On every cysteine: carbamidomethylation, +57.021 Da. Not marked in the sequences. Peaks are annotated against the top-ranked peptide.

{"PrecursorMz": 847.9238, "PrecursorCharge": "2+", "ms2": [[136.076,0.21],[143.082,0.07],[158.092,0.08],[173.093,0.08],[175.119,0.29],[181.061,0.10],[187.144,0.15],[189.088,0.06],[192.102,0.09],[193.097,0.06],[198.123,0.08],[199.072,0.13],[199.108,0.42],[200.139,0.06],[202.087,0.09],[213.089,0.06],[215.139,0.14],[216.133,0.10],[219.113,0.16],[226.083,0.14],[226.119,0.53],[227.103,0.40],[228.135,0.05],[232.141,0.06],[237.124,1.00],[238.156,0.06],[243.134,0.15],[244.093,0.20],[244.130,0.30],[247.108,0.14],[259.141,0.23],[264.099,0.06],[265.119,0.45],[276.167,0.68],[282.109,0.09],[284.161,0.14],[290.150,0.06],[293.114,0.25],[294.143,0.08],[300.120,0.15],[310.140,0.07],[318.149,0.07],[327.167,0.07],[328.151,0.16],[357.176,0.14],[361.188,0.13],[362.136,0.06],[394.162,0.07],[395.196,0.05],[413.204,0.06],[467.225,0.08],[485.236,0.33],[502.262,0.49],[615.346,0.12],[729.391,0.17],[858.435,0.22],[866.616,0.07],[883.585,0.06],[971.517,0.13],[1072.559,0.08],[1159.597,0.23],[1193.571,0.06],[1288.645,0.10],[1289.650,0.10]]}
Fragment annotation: Imm-Y (136.076); b2+ (143.082); y1-NH3+ (158.092); int AT (173.093); y1+ (175.119); int TI-CO (187.144); int ST (189.088); int PE-CO (199.108); int NL-CO (200.139); int TI (215.139); a3+ (216.133); int EN-H2O (226.083); b3-H2O+ (226.119); int PE (227.103); int NL (228.135); int TY-CO (237.124); int IE (243.134); int EN (244.093); b3+ (244.130); int TY-H2O (247.108); y2-NH3+ (259.141); int TY (265.119); y2+ (276.167); int YE (293.114); int PET-H2O (310.140); int PET (328.151); int IEN (357.176); int TYE (394.162); y4-NH3+ (485.236); y4+ (502.262); y5+ (615.346); y6+ (729.391); y7+ (858.435); y8+ (971.517); y9+ (1072.559); y10+ (1159.597); b11+ (1193.571); y11+ (1288.645); y11+ 13C (1289.650)
Sequence: AATYESTIENLPETR
Assignment confidence: 99%
Mods: none
Molecular formula: C72H115N19O28
Calculated mass: 1693.8159 Da
Error: +10.1 ppm
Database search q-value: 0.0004
Precursor neutral mass: 1693.833 Da
Order taken from the database: P12-E13

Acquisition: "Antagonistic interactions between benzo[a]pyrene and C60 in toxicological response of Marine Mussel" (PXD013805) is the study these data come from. This sample is of Mytilus galloprovincialis origin. Conditions of this sample: material: digestive gland. Protein digestion was performed with trypsin. Measured on LTQ Orbitrap Velos.